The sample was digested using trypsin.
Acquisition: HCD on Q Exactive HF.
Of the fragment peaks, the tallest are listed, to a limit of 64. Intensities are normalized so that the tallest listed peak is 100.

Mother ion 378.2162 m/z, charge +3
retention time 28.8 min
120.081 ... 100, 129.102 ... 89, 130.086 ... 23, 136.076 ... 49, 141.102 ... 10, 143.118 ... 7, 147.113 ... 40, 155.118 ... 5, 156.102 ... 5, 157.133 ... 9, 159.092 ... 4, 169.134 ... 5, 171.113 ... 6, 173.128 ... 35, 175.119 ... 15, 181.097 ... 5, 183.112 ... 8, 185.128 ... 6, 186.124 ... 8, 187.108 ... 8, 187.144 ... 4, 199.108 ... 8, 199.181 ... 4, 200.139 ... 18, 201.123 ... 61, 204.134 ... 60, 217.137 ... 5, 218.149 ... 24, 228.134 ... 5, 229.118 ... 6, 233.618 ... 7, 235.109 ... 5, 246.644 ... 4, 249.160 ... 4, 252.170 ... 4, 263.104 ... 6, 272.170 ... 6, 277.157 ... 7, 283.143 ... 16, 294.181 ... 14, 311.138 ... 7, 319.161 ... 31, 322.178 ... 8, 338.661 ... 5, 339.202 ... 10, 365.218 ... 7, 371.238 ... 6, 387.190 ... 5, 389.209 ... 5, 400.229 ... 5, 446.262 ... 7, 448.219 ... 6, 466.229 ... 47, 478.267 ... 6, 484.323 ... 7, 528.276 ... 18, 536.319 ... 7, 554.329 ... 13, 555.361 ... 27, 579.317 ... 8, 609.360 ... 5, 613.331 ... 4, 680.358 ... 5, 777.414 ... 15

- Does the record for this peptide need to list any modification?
  No modification to report.

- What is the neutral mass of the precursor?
  1131.627 Da [(m/z − 1.00728) × 3].

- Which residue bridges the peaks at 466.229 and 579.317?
  Subtraction gives 113.088, which matches the residue mass of leucine or isoleucine (L/I) (113.084).

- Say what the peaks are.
  120.08 (Imm-F), 129.10 (y1-H2O), 204.13 (y2), 466.23 (y4), 147.11 (y1), 319.16 (y3), 130.09 (y1-NH3), 200.14 (a2), 777.41 (y7), 554.33 (b5), 339.20 (b3-NH3), 199.11 (int PT), 186.12 (y2-H2O), 579.32 (y5), 187.11 (y2-NH3), 233.62 (y4++), 536.32 (b5-H2O), 171.11 (int PT-CO), 448.22 (y4-H2O), 263.10 (int FD), 680.36 (y6), 235.11 (int FD-CO), 228.13 (b2), 181.10 (int PT-H2O), 389.21 (y7++)

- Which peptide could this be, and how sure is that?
  NLKPTIFDGK
Confidence: 99%
Not ruled out: none close